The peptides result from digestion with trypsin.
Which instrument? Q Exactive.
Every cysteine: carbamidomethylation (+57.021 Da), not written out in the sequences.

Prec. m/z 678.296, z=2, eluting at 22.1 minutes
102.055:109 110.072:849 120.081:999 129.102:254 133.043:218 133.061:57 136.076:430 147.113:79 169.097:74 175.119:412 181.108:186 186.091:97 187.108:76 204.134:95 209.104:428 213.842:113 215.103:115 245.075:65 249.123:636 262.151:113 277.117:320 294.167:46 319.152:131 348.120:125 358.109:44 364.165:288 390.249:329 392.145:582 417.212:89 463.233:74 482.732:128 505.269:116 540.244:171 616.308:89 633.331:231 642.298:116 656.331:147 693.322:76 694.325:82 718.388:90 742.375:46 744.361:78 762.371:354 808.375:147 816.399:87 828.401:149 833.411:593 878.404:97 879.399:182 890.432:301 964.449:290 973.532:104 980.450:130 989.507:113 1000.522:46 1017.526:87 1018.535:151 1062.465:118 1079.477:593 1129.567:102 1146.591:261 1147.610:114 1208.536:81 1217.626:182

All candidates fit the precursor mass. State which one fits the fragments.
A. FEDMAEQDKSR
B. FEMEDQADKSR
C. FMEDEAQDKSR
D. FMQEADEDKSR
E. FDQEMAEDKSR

The answer is FEDMAEQDKSR, option A.

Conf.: confident
Assigned peaks: 120.081 immonium F; 249.123 a2; 1079.477 y9; 833.411 y7; 392.145 b3; 175.119 y1; 762.371 y6; 390.249 y3; 277.117 b2; 964.449 y8; 633.331 y5; 540.244 y9(2+); 482.732 y8(2+); 1062.465 y9-17; 505.269 y4; 262.151 y2; 102.055 immonium E; 616.308 y5-17; 417.212 y7(2+); 816.399 y7-17; 1208.536 y10; 744.361 y6-18; 245.075 internal ED
Likely interfering peptide: VDCTANTEVCGK [z=2] - 147.113 y1; 204.134 y2; 215.103 b2; 364.165 y3; 463.233 y4; 693.322 y6; 878.404 y8